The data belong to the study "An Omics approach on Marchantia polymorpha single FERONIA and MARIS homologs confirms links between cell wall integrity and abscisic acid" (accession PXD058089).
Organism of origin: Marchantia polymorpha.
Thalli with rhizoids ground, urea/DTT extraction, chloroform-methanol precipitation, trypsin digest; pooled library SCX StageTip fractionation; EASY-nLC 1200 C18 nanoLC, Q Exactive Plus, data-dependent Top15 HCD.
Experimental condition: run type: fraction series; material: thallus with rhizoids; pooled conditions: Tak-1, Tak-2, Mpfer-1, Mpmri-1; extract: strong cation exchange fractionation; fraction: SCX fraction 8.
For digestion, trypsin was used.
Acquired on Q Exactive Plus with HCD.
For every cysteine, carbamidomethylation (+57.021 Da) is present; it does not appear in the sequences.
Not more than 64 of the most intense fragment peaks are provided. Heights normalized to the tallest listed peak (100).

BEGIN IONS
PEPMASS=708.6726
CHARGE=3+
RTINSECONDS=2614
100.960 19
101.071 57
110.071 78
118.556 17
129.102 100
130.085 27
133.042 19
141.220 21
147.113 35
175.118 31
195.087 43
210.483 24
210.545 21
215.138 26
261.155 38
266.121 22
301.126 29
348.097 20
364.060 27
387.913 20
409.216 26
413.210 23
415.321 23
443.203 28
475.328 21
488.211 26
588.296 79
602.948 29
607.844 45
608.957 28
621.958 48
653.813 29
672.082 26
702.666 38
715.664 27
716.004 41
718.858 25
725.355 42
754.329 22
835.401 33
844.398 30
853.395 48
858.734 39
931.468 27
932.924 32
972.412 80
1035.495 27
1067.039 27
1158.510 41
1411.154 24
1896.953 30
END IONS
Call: LEGHTDTVLSVSCHPTENK
ID confidence: very strong, 99%
Not ruled out: none close
Share of listed intensity explained: 51%
Protein: WDR5-like beta-propeller domain-containing protein (AXG93_4031s1510, A0A176WCZ5)
Protein positions: 286-304
Organism: Marchantia polymorpha
Observed mass: 2122.996 Da
Fragment matches: y1 at 147.113 | y2 at 261.155 | y5 at 588.296 | y6 at 725.355 | y7++ at 443.203 | y8 at 972.412 | y10 at 1158.510 | y15++ at 844.398 | y16+++ at 608.957 | b7 at 754.329 | b8 at 853.395 | y1-H2O at 129.102 | y1-NH3 at 130.085 | y17-NH3++ at 932.924 | b8-H2O at 835.401 | b10-H2O at 1035.495 | a2 at 215.138 | precursor-H2O+++ at 702.666 | internal GH at 195.087 | immonium H at 110.071 | immonium C(cam) at 133.042